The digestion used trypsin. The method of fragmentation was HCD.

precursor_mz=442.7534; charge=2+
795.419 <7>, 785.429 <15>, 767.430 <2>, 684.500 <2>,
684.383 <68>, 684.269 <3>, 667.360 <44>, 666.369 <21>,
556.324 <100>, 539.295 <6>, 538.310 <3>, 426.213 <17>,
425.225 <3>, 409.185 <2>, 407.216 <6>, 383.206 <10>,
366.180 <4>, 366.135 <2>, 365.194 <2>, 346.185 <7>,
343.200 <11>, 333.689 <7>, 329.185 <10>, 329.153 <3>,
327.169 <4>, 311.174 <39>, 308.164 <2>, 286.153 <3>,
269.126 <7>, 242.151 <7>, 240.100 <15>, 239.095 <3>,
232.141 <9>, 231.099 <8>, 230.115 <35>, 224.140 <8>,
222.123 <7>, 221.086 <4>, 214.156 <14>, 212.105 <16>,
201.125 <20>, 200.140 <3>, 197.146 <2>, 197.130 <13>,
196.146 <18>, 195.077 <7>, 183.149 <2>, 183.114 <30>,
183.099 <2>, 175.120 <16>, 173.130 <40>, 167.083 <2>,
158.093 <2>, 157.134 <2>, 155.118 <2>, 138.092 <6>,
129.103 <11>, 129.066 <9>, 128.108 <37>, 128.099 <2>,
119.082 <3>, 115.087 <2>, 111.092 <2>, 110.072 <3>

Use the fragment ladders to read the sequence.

The precursor m/z of 442.7534 at charge 2+ translates to a neutral mass of 883.492 Da.

y series, reading in from the C-terminus, initial value water plus a proton (19.018):
y1 175.120: +156.102 = R
y2 232.141: +57.021 = G
y3 346.185: +114.044 = N
y5 556.324: +210.139 = possibly L/I + P
y6 684.383: +128.059 = Q
y7 785.429: +101.046 = T
How far from the last y ion to MH+? 99.07 = V

We read the b series from the N-terminus, starting from a proton (1.007):
b2 201.125: +200.118 = possibly L/I + S, or T + V
b3 329.185: +128.060 = Q

What the steps support is VTQ<gap 210.139>NGR; they leave the rest open.

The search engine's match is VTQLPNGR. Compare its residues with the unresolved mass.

Gap 210.139 -> LP (210.137)
The peptide's calculated mass is 883.488 Da.

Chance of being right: 0.99
Peak annotations:
556.324 → y5
684.383 → y6
667.360 → y6-NH3
173.130 → a2
311.174 → b3-H2O
230.115 → int. TQ
183.114 → b2-H2O
201.125 → b2
426.213 → y4-NH3
212.105 → int. PN
175.120 → y1
785.429 → y7
214.156 → int. QL-CO
343.200 → int. TQL
329.185 → b3
232.141 → y2
269.126 → int. PNG
222.123 → y4^2
346.185 → y3
242.151 → int. QL
539.295 → y5-NH3
425.225 → y4-H2O
158.093 → y1-NH3
767.430 → y7-H2O